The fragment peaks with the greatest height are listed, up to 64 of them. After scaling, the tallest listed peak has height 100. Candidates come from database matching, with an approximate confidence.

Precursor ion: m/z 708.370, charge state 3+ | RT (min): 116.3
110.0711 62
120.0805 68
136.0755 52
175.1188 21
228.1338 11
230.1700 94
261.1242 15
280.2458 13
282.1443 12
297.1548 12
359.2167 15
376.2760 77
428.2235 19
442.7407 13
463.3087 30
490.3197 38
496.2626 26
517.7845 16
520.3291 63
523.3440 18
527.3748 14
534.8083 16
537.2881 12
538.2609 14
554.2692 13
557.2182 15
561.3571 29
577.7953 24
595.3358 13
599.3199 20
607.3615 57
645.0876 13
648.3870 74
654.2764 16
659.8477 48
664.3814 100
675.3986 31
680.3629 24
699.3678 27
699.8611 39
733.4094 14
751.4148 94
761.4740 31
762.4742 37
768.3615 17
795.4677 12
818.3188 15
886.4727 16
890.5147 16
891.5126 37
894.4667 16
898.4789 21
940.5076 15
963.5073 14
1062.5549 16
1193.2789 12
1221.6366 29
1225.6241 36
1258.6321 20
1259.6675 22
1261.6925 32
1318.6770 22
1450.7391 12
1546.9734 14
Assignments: y1 at 376.2760 | y2 at 463.3087 | y3 at 520.3291 | y4 at 607.3615 | y5 at 664.3814 | y6 at 751.4148 | y7 at 898.4789 | b2 at 261.1242 | b8++ at 428.2235 | b11++ at 577.7953 | b12 at 1225.6241 | y6-H2O at 733.4094 | immonium H at 110.0711 | immonium F at 120.0805 | immonium Y at 136.0755 | whole tag at 230.1700
Candidate: YPSLSLHGIEGAFSGSGSK(tmt) - secure, 99%
Elemental formula: C92[13C]4H148N23[15N]O30; Calculated monoisotopic mass: 2122.0898 Da; Matched intensity: 45%; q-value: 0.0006; Source protein: Cytosolic non-specific dipeptidase (CNDP2, A0ABI7X4T6); Location: 311-329; Taxon: Felis catus; Residues the ladder does not order: Y1-P2, S3-G8, I9-G11

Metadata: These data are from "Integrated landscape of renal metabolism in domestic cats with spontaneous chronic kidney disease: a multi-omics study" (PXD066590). Sample from Felis catus. Conditions of this sample: material: kidney medulla. Peptides were generated by digestion with trypsin. The experiment used Orbitrap Fusion Lumos as its mass spectrometer.